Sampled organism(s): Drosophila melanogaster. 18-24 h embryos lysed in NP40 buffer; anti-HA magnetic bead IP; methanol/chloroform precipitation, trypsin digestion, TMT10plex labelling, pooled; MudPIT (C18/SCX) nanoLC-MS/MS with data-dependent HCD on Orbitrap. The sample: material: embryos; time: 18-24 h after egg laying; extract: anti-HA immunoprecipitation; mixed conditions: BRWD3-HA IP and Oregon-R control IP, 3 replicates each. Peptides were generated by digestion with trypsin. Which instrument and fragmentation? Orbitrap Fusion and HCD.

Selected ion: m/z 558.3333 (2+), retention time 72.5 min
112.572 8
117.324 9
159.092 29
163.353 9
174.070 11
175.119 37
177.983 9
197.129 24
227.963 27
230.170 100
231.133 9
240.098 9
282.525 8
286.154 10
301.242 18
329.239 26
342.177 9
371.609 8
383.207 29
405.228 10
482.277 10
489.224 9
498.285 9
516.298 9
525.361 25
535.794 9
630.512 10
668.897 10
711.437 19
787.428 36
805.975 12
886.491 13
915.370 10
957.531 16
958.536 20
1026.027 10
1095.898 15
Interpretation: [TMT6plex]-VPVWVMR 75%
Neutral mass: 1114.652 Da
Peak annotations:
175.12 y1
405.23 y3
787.43 y6
329.24 b1
525.36 b3
711.44 b4
301.24 a1
383.21 PVW internal
482.28 PVWV internal
159.09 imm. W
230.17 intact tag